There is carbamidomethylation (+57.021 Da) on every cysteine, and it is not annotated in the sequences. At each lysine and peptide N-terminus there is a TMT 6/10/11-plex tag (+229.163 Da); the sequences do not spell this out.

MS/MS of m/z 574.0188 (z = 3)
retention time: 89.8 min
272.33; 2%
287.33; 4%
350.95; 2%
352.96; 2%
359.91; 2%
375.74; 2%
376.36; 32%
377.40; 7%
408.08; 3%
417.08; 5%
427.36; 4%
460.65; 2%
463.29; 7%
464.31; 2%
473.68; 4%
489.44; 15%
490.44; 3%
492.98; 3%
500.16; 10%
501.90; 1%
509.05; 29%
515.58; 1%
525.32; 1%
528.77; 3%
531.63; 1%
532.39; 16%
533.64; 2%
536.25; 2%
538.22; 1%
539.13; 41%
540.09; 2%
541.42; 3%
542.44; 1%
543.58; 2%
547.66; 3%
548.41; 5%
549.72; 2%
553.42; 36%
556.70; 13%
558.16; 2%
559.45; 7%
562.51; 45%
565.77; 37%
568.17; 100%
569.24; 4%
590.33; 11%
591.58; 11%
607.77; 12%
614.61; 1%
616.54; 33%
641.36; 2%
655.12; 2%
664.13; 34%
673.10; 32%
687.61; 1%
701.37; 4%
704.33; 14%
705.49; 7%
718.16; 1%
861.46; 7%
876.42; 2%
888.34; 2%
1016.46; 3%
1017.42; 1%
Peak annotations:
m/z 376.36: y1
m/z 489.44: y2
m/z 417.08: y5^2
m/z 1016.46: y7
m/z 509.05: y7^2
m/z 541.42: b3
m/z 704.33: b4
m/z 888.34: b6
m/z 565.77: b8^2
m/z 616.54: b9^2
m/z 673.10: b10^2
m/z 701.37: y4-NH3
m/z 492.98: b7-H2O^2
m/z 556.70: b8-H2O^2
m/z 664.13: b10-H2O^2
m/z 500.16: y7-H2O^2 or y7-NH3^2
m/z 590.33: y3 or y8^2
m/z 607.77: b9-H2O^2 or b9-NH3^2
m/z 568.17: precursor-H2O^3
m/z 377.40: y1 isotope
m/z 490.44: y2 isotope
m/z 542.44: b3 isotope
m/z 705.49: b4 isotope
m/z 1017.42: y7 isotope
Leading candidate: VVLYPSNQTLK
Match confidence: 0.99
PTMs: only the fixed ones | Precursor error: +0.5 ppm | Intensity explained: 63% | Bonds covered: 6 of 10 | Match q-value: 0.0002 | Protein's organism: Mus musculus | Observed mass: 1719.035 Da | Stretches of unproven order: V1-L3, P5-S6, N7-Q8

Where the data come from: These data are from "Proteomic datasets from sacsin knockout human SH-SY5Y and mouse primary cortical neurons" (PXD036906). Organism: Mus musculus. Peptides were generated by digestion with trypsin. Precursors were fragmented using CID. Fragment masses are of low resolution, good to about 0.5 m/z.